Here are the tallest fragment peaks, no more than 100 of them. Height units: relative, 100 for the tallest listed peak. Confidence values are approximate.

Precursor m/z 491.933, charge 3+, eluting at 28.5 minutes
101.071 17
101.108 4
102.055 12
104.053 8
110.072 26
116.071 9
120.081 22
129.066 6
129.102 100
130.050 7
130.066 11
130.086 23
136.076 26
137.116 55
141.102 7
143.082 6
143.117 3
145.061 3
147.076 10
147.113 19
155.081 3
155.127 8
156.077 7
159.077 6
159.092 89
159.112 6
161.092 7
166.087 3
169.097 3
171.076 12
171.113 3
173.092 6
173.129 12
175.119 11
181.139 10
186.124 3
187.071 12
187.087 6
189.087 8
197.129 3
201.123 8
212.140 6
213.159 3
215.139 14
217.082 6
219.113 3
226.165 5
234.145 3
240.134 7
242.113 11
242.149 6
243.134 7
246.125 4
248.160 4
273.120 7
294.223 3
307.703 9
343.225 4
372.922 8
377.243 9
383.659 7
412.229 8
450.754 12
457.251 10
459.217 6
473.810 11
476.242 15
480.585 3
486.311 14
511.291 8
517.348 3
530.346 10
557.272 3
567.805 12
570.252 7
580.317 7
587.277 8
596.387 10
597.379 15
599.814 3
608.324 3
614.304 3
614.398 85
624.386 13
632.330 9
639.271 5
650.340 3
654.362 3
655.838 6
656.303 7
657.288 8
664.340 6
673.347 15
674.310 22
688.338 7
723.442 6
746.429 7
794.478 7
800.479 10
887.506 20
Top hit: KGESGQSWPRLTK (very high)
PTMs: none | Chemical formula: C64H104N20O20 | Theoretical neutral mass: 1472.7736 Da
Assigned peaks:
* 147.113 = y1
* 248.160 = y2
* 517.348 = y4
* 614.398 = y5
* 307.703 = y5++
* 800.479 = y6
* 887.506 = y7
* 580.317 = y10++
* 673.347 = y12++
* 186.124 = b2
* 459.217 = b5
* 587.277 = b6
* 674.310 = b7
* 557.272 = b10++
* 664.340 = b12++
* 129.102 = y1-H2O
* 130.086 = y1-NH3
* 116.071 = y2-NH3++
* 596.387 = y5-H2O
* 169.097 = b2-NH3
* 570.252 = b6-NH3
* 656.303 = b7-H2O
* 657.288 = b7-NH3
* 101.108 = a1
* 273.120 = int SGQ
* 101.071 = immonium Q
* 102.055 = immonium E
* 159.092 = immonium W

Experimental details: Taxon: Homo sapiens. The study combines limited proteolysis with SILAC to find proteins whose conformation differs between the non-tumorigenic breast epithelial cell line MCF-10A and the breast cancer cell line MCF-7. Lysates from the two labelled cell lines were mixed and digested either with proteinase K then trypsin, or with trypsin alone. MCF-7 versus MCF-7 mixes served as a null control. Recorded for this sample: strain: MCF-7; material: cell lysate; method: SILAC, Q Exactive; silac pair: MCF-7 vs MCF-7 control. Enzymatic digestion was performed using trypsin. Ions fragmented via HCD.